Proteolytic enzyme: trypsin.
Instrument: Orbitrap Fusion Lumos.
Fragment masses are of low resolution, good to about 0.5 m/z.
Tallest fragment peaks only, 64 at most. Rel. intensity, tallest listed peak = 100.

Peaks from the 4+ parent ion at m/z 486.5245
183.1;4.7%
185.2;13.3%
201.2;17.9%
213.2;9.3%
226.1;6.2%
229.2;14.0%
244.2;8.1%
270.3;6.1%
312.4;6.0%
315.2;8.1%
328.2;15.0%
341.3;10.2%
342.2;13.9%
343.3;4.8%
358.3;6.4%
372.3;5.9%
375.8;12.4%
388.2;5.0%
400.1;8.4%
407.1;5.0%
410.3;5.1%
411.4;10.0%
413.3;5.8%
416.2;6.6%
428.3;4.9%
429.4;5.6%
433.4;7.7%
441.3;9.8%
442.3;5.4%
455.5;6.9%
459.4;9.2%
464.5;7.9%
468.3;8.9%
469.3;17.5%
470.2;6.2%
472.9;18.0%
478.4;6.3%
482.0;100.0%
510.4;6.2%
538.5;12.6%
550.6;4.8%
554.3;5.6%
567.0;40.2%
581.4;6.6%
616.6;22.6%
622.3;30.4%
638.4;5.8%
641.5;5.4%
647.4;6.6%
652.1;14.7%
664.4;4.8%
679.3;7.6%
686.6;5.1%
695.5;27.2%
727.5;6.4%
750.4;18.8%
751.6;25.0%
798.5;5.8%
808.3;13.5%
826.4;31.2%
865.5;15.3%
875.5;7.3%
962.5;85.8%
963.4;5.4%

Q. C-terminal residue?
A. It is arginine (R).

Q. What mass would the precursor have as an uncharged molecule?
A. 1942.069 Da [(m/z − 1.00728) × 4].

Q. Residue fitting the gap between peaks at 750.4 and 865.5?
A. Gap: 115.1 | Match: aspartate (D) | Residue mass: 115.0

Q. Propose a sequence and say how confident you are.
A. VLDLLSAVGLPDKHYFR 99%

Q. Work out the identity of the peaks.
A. y4 (622.3); y5 (750.4); y5²⁺ (375.8); y6 (865.5); y7 (962.5); y8²⁺ (538.5); y9²⁺ (567.0); y10²⁺ (616.6); y10³⁺ (411.4); y11²⁺ (652.1); y12²⁺ (695.5); y14²⁺ (808.3); b2 (213.2); b3 (328.2); b4 (441.3); b5 (554.3); b6 (641.5); y3-NH3 (468.3); a2 (185.2); a4 (413.3); y7 iso1 (963.4)

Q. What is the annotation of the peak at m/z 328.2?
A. Identity of m/z 328.2: b3 - the first 3 residues (VLD), charge 1+.

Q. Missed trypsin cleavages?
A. 1 missed: after K13.

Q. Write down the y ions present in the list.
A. y4, y5, y6, y7, y8, y9, y10, y11, y12 and y14.